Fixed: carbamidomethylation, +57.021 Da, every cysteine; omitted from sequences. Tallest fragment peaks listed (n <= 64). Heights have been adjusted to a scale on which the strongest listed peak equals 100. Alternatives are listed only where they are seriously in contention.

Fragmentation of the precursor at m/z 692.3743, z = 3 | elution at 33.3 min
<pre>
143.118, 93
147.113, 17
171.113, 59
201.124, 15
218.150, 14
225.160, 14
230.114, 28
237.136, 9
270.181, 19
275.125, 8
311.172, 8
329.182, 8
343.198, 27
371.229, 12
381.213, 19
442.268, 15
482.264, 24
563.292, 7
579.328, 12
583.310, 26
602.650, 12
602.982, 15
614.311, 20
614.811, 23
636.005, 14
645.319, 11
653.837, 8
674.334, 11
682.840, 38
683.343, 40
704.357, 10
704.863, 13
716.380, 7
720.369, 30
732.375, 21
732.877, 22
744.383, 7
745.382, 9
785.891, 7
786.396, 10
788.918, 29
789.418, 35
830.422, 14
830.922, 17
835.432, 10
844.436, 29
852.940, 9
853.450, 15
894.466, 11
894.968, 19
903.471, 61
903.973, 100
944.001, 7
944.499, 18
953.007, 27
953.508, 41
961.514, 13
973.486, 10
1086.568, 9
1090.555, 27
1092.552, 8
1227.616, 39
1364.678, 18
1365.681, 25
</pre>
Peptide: GLVTQLVHHEQIHTTYAK
Match probability: 99%
Modifications: none
Calculated mass: 2074.0960 Da
Precursor error: +2.5 ppm
Explained intensity: 83%
Bond coverage: 15 of 17
Taxon: Gibberella zeae
Observed mass: 2074.101 Da
Residues the ladder does not order: G1-L2, Q11-I12
Identified fragments: 903.97 -> y15^2+ isotope, 143.12 -> a2, 903.47 -> y15^2+, 171.11 -> b2, 953.51 -> y16^2+ isotope, 683.34 -> y11^2+ isotope, 1227.62 -> y10, 682.84 -> y11^2+, 789.42 -> y13^2+ isotope, 720.37 -> y6, 844.44 -> y14-17^2+, 788.92 -> y13^2+, 230.11 -> int(TQ), 953.01 -> y16^2+, 343.20 -> int(TQL), 1090.56 -> y9, 583.31 -> y5, 1365.68 -> y11 isotope, 482.26 -> y4, 614.81 -> y10^2+ isotope, 732.88 -> y12^2+ isotope, 732.38 -> y12^2+, 614.31 -> y10^2+, 894.97 -> y15-18^2+ isotope, 381.21 -> y3, 270.18 -> b3, 1364.68 -> y11, 147.11 -> y1, 602.98 -> y15^3+ isotope, 201.12 -> y2-17, 442.27 -> int(LVTQ), 218.15 -> y2, 961.51 -> y8, 371.23 -> b4, 602.65 -> y15^3+, 894.47 -> y15-18^2+, 674.33 -> y11-17^2+, 237.14 -> int(VH), 852.94 -> y14^2+, 275.13 -> int(HH), 329.18 -> int(VTQ), 311.17 -> int(VTQ-18), 944.00 -> y16-18^2+

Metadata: Species of origin: Fusarium graminearum. The sample: extract: stress granule-enriched fraction. The enzyme used for digestion was trypsin. Source instrument: Q Exactive.